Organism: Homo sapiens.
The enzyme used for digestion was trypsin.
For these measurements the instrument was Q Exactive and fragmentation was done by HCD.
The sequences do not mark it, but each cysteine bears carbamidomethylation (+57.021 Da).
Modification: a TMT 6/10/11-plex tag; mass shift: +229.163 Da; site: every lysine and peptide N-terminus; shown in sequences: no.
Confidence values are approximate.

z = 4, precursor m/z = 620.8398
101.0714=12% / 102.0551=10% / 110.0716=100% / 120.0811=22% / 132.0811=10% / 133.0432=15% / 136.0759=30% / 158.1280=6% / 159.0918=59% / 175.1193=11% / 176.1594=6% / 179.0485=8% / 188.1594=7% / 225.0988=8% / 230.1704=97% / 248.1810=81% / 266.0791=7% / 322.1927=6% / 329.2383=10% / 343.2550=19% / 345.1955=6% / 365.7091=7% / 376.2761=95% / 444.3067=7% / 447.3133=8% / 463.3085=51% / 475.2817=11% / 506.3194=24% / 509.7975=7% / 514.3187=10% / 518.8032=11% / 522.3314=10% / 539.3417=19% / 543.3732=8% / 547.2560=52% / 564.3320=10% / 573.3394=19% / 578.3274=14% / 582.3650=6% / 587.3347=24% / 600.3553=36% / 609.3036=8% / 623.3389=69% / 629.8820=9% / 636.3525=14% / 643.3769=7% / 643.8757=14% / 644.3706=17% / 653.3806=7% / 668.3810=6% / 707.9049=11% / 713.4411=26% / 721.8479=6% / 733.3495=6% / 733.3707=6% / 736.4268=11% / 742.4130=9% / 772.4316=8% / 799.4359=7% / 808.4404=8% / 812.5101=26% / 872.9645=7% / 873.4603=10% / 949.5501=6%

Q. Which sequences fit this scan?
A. ALADLVHSHIQSNELCSK (0.98)

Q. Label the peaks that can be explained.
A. [(101.0714, "immonium Q"), (102.0551, "immonium E"), (110.0716, "immonium H"), (133.0432, "immonium C(cam)"), (225.0988, "HS internal"), (230.1704, "cleaved tag"), (376.2761, "y1"), (463.3085, "y2"), (509.7975, "b8-H2O(2+)"), (518.8032, "b8(2+)"), (578.3274, "b9-H2O(2+)"), (587.3347, "b9(2+)"), (600.3553, "b4"), (623.3389, "y3"), (643.8757, "b10(2+)"), (707.9049, "b11(2+)"), (713.4411, "b5"), (736.4268, "y4"), (742.4130, "b12-H2O(2+)"), (799.4359, "b13-H2O(2+)"), (808.4404, "b13(2+)"), (812.5101, "b6"), (872.9645, "b14(2+)"), (873.4603, "b14(2+) iso1")]

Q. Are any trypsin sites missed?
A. Zero missed sites.